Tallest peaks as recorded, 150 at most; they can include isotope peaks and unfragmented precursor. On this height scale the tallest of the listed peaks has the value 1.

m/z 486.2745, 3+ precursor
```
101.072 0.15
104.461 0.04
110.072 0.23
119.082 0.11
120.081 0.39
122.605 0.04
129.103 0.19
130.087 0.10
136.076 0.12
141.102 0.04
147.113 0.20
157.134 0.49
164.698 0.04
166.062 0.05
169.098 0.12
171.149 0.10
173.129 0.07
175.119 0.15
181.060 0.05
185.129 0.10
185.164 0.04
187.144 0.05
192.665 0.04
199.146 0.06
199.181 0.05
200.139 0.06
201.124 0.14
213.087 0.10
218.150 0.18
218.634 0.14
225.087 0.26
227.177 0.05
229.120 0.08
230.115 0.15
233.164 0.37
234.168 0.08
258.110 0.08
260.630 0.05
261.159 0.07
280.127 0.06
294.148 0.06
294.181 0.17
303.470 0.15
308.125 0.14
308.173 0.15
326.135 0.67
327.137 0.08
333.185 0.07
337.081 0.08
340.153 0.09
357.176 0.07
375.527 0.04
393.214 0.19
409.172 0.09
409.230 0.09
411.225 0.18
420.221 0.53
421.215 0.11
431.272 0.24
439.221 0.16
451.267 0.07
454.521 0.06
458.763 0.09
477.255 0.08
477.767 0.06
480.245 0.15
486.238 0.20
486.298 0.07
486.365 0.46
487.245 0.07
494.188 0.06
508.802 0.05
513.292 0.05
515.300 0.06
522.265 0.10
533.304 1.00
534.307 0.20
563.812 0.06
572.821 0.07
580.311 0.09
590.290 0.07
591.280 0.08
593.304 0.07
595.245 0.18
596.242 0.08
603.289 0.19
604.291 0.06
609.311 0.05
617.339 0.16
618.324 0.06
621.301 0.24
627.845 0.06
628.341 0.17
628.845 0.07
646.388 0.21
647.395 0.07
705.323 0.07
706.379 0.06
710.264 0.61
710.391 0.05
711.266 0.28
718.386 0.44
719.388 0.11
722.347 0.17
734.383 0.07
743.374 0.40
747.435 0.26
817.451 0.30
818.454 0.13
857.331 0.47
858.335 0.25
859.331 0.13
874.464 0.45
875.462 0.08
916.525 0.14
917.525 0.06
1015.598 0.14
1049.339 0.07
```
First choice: ALQEVVVTADQRK
Match confidence: confident, 99%
PTMs: none | Elemental formula: C62H109N19O21 | Monoisotopic mass: 1455.8045 Da | Mass error: -2.0 ppm | Matched intensity: 20% | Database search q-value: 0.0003 | Order taken from the database: A1-L2, A9-D10, Q11-R12
Identified fragments: 101.072 (immonium Q) | 129.103 (y1-H2O) | 130.087 (y1-NH3) | 147.113 (y1) | 157.134 (a2) | 185.129 (b2) | 409.230 (y7 2+) | 431.272 (y3) | 458.763 (y8 2+) | 563.812 (y10-H2O 2+) | 572.821 (y10 2+) | 617.339 (y5) | 627.845 (y11-H2O 2+) | 628.341 (y11-NH3 2+) | 628.845 (y11-NH3 2+ isotope) | 718.386 (y6) | 719.388 (y6 isotope) | 817.451 (y7) | 818.454 (y7 isotope) | 916.525 (y8) | 917.525 (y8 isotope) | 1015.598 (y9)

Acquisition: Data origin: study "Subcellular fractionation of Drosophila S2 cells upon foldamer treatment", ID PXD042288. The sample was obtained from Drosophila melanogaster. Enzyme: trypsin. Mass spectrometer: Q Exactive HF. Fragmentation method: HCD.